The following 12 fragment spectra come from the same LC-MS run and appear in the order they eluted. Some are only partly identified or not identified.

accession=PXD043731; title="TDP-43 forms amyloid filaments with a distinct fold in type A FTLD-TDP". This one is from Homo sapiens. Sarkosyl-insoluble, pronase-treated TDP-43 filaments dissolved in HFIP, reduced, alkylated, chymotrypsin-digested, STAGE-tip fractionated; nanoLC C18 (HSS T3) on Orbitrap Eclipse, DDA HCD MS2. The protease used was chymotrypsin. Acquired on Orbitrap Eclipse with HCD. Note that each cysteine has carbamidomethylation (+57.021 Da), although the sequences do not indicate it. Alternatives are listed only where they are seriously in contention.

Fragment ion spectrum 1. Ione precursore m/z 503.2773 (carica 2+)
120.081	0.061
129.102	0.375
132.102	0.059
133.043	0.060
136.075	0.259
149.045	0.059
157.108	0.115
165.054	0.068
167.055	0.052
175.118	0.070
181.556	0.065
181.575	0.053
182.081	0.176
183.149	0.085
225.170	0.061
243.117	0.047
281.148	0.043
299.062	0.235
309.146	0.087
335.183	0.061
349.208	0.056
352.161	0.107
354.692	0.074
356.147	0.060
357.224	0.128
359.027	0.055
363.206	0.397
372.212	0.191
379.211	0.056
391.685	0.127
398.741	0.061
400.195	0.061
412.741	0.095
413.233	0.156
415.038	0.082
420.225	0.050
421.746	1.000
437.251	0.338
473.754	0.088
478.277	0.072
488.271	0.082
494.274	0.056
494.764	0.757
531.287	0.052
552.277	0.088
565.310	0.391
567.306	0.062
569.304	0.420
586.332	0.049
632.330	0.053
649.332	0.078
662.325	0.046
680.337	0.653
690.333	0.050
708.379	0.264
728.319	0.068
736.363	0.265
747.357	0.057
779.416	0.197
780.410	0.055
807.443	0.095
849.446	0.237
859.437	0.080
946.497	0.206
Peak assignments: 182.081: y1; 281.148: y2; 437.251: y3; 552.277: y4; 649.332: y5; 736.363: y6; 849.446: y7; 357.224: b3; 569.304: b5; 363.206: b6²⁺; 412.741: b7²⁺; 420.225: y3-NH3; 708.379: b6-NH3; 354.692: b6-NH3²⁺; 807.443: b7-NH3; 494.274: parent-H2O²⁺; 494.764: parent-NH3²⁺; 136.075: Y immonium
Peptide: RISPDRVY
Confidence: very high, 99%
Molecular formula: C44H72N14O13

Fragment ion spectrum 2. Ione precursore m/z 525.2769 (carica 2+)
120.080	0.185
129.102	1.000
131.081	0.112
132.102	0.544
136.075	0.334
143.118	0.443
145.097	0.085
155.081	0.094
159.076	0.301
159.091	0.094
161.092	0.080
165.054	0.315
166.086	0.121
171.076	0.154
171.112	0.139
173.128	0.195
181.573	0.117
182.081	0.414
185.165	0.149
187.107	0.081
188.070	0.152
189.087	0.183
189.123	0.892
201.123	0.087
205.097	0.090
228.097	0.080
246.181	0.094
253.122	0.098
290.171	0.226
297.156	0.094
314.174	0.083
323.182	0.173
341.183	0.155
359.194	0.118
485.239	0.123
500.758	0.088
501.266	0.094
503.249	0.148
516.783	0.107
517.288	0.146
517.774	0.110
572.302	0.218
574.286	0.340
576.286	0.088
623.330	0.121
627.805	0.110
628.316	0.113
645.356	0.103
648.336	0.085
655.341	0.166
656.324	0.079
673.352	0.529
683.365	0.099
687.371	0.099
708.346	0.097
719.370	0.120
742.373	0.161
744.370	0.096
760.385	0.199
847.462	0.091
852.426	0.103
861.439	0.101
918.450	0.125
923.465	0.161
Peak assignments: 132.102: y1; 189.123: y2; 290.171: y3; 159.076: b2; 503.249: b5; 574.286: b6; 673.352: b7; 760.385: b8; 861.439: b9; 918.450: b10; 171.112: y2-H2O; 359.194: y4-H2O; 485.239: b5-H2O; 655.341: b7-H2O; 656.324: b7-NH3; 742.373: b8-H2O; 131.081: a2; 645.356: a7
Peptide: TGTKDAVSTGL
Confidence: very high, 99%
Molecular formula: C43H76N12O18

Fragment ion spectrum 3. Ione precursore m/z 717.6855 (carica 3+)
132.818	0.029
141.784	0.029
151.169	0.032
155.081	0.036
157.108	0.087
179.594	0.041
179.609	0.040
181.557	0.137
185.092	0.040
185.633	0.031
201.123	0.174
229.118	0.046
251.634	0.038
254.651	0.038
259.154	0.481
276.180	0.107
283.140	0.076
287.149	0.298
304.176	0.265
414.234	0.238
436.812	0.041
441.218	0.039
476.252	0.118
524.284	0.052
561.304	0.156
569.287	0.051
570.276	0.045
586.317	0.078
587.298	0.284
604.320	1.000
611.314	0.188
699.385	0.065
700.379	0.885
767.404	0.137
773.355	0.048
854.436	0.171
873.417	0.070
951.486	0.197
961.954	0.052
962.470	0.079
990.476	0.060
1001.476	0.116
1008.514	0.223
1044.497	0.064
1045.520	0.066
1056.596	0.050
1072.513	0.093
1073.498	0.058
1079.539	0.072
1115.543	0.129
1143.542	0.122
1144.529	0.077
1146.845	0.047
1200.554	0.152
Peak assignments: 524.284: y4; 611.314: y5; 767.404: y7; 854.436: y8; 951.486: y9; 476.252: y9²⁺; 1008.514: y10; 1079.539: y11; 961.954: y20²⁺; 229.118: b2; 873.417: b9; 1001.476: b10; 1072.513: b11; 1143.542: b12; 1200.554: b13; 201.123: a2; 1115.543: a12
Peptide: DLSGSRGEAQAAGPSGVSVSRY
Confidence: high, 90%
Molecular formula: C88H143N29O34

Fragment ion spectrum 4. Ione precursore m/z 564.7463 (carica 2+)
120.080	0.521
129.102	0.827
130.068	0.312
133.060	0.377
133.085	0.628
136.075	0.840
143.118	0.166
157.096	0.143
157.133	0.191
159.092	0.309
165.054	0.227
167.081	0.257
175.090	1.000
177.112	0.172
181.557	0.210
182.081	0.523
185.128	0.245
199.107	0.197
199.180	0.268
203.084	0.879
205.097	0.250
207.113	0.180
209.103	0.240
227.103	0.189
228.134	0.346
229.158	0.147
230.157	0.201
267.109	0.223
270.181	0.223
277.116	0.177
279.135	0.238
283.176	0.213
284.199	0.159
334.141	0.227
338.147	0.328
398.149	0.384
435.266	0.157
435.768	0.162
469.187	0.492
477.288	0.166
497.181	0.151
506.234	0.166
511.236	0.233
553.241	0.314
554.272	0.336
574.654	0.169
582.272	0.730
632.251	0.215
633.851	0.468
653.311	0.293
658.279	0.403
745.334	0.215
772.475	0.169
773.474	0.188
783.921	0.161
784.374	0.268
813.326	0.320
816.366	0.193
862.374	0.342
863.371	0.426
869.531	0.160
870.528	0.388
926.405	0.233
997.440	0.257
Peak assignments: 182.081: y1; 553.241: y4; 813.326: y6; 926.405: y7; 997.440: y8; 203.084: b2; 175.090: a2; 338.147: internal EHA; 398.149: internal MEH; 469.187: internal MEHA; 511.236: internal IMEH; 136.075: Y immonium
Peptide: MAIMEHAYY
Confidence: very high, 99%
Molecular formula: C51H73N11O14S2

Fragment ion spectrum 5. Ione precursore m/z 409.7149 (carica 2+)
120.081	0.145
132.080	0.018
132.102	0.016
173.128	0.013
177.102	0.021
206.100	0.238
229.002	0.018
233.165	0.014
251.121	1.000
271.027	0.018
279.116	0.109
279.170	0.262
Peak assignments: 132.102: y1; 279.116: b2; 251.121: a2; 120.081: F immonium
Peptide: MFIHASL
Confidence: moderate, 75%
Alternative assignments: none of these (very low, 25%)

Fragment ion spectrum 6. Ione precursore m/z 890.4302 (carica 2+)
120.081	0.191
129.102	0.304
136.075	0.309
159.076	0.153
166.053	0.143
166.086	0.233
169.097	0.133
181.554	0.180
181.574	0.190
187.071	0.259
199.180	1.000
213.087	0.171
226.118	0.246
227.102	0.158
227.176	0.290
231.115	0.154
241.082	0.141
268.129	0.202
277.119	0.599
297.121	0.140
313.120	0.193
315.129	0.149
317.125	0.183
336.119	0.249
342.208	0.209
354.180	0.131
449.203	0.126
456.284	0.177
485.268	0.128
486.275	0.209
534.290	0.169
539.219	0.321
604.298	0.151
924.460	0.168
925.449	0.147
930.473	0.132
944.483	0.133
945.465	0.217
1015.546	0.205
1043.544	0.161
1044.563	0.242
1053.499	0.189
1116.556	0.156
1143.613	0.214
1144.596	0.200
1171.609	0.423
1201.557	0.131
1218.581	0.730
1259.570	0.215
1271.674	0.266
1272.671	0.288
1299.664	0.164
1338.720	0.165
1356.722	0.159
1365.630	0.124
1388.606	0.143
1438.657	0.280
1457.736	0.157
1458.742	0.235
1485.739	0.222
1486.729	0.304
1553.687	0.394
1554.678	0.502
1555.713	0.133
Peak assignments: 166.086: y1; 1218.581: y10; 1438.657: y12; 1553.687: y13; 227.176: b2; 342.208: b3; 944.483: b8; 1043.544: b9; 1171.609: b10; 1299.664: b11; 1485.739: b13; 277.119: y2-H2O; 1201.557: y10-NH3; 199.180: a2; 1143.613: a10; 1271.674: a11; 1457.736: a13; 297.121: internal QGE-H2O; 315.129: internal QGE; 336.119: internal DGY; 449.203: internal IDGY; 120.081: F immonium; 136.075: Y immonium; 1272.671: a11 isotope; 1458.742: a13 isotope; 1554.678: y13 isotope
Peptide: LIDGYPREVQQGEEF
Confidence: very high, 99%
Molecular formula: C79H118N20O27

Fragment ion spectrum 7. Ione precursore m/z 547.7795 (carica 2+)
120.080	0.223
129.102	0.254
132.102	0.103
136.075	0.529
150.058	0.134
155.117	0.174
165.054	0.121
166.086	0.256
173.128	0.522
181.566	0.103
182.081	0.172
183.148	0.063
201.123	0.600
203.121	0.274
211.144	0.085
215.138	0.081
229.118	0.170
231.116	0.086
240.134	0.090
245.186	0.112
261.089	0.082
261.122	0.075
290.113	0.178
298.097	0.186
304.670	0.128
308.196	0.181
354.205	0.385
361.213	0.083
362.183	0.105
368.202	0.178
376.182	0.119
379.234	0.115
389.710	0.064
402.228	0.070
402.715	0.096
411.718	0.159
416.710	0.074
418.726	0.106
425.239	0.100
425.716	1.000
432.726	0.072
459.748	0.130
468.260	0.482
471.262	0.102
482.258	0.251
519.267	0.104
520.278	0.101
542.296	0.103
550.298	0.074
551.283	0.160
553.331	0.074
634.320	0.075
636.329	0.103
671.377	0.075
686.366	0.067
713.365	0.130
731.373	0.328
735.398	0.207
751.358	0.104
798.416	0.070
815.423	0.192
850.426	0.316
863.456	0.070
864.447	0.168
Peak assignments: 182.081: y1; 634.320: y6; 731.373: y7; 201.123: b2; 671.377: b6; 173.128: a2; 308.196: internal PPL; 379.234: internal PPLA; 471.262: internal YPPL; 550.298: internal PPLAGN; 136.075: Y immonium
Peptide: TVYPPLAGNY
Confidence: very high, 99%
Molecular formula: C52H75N11O15

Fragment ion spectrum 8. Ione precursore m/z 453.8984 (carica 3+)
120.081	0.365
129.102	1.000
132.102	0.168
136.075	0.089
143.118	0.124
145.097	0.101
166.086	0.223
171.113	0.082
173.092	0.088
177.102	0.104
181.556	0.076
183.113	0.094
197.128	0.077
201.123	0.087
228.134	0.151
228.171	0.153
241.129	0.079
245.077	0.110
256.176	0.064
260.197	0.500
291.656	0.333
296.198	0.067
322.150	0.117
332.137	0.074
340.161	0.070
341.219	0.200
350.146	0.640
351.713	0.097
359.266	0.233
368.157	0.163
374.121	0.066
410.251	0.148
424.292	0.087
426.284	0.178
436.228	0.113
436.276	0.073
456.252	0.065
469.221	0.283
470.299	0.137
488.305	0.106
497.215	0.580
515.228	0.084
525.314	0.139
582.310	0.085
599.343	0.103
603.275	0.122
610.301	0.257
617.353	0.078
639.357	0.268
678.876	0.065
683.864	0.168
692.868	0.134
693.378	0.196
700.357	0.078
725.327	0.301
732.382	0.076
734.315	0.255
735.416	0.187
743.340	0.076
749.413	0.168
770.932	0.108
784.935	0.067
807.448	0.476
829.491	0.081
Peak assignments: 132.102: y1; 260.197: y2; 359.266: y3; 488.305: y4; 617.353: y5; 732.382: y6; 368.157: b3; 515.228: b4; 743.340: b6; 470.299: y4-H2O; 599.343: y5-H2O; 350.146: b3-H2O; 497.215: b4-H2O; 610.301: b5-H2O; 725.327: b6-H2O; 340.161: a3; 374.121: internal DEE; 120.081: F immonium
Peptide: ETHFLDEEVKL
Confidence: very high, 99%
Molecular formula: C61H94N14O21

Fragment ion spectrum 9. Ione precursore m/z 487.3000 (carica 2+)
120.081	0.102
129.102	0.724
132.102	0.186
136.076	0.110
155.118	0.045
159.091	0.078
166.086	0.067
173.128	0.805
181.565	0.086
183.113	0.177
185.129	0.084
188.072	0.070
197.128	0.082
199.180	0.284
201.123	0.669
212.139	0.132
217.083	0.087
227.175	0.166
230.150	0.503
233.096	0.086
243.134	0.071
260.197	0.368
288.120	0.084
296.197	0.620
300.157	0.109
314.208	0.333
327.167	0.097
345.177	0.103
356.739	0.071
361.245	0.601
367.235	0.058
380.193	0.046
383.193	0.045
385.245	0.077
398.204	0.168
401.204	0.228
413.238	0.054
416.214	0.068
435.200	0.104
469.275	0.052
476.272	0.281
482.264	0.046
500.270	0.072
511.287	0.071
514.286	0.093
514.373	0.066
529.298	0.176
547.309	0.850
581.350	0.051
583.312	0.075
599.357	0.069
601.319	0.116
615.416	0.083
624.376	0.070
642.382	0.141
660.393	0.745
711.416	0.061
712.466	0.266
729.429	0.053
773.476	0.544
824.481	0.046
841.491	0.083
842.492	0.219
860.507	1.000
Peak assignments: 132.102: y1; 260.197: y2; 361.245: y3; 476.272: y4; 547.309: y5; 660.393: y6; 773.476: y7; 860.507: y8; 201.123: b2; 314.208: b3; 842.492: b8; 529.298: y5-H2O; 642.382: y6-H2O; 183.113: b2-H2O; 296.197: b3-H2O; 824.481: b8-H2O; 413.238: b8-NH3²⁺; 173.128: a2; 185.129: internal LA; 199.180: internal LL-CO; 212.139: internal TK-H2O; 217.083: internal DT; 227.175: internal LL; 230.150: internal TK; 288.120: internal ADT; 300.157: internal LAD; 327.167: internal DTK-H2O; 345.177: internal DTK; 385.245: internal SLLA; 401.204: internal LADT; 416.214: internal ADTK
Peptide: ISLLADTKL
Confidence: very high, 99%
Molecular formula: C44H80N10O14

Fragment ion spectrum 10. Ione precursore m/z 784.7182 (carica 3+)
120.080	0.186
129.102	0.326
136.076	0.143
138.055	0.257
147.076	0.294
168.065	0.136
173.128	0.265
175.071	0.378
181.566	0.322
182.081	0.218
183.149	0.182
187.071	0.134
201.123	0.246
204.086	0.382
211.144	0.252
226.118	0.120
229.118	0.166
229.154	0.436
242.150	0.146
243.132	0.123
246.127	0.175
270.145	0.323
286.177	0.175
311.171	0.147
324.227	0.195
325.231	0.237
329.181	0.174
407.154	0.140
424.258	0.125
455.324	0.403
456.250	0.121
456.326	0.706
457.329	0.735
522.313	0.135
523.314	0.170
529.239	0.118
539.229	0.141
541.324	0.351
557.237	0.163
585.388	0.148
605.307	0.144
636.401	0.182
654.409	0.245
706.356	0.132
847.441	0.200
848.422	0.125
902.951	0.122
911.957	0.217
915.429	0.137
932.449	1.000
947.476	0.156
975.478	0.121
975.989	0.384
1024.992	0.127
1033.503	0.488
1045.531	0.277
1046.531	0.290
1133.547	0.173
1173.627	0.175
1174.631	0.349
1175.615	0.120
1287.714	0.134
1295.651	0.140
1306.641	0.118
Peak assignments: 605.307: y5; 706.356: y6; 932.449: y8; 1045.531: y9; 1173.627: y10; 975.478: y18²⁺; 175.071: b2; 242.150: y2-H2O; 243.132: y2-NH3; 915.429: y8-NH3; 270.145: b3-H2O; 147.076: a2; 407.154: internal GSFD; 120.080: F immonium; 1046.531: y9 isotope
Peptide: SSLDGAEGSFDIKLPETKGCQL
Confidence: high, 90%
Molecular formula: C100H162N26O37S

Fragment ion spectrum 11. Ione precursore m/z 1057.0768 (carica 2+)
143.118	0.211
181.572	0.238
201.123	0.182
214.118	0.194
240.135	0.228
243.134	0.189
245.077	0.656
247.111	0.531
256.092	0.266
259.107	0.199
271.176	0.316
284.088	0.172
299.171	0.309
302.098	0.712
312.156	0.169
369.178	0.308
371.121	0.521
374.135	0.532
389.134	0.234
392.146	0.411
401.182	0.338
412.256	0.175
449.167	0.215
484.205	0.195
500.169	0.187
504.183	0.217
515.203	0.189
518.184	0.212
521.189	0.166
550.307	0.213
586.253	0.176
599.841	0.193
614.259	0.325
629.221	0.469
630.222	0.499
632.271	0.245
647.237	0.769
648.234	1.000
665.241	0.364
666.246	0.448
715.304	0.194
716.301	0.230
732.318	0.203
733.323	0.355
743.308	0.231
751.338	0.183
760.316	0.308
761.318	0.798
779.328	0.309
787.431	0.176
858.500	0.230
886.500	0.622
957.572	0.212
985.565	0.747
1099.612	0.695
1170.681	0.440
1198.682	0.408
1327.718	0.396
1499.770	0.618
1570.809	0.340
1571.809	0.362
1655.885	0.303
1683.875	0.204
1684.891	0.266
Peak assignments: 787.431: b7; 886.500: b8; 985.565: b9; 1099.612: b10; 550.307: b10²⁺; 1198.682: b11; 599.841: b11²⁺; 1327.718: b12; 1499.770: b14; 1570.809: b15; 1683.875: b16; 858.500: a8; 957.572: a9; 1170.681: a11; 284.088: internal EGD-H2O; 299.171: internal LGAG; 302.098: internal EGD; 412.256: internal VVNV; 1571.809: b15 isotope; 1684.891: b16 isotope
Peptide: IVDRTTTVVNVEGDALGAGIL
Confidence: high, 90%
Molecular formula: C91H157N25O32

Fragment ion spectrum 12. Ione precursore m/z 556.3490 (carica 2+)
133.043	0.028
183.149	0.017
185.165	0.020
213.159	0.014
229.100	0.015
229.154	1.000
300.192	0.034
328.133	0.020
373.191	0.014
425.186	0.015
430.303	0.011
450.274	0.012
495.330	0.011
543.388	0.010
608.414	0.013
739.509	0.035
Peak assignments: 430.303: y4; 543.388: y5; 739.509: y7; 450.274: y8²⁺; 213.159: b2; 373.191: b3; 185.165: a2; 133.043: C(cam) immonium
Peptide: VLCPVIGKLL
Confidence: high, 90%
Molecular formula: C52H94N12O12S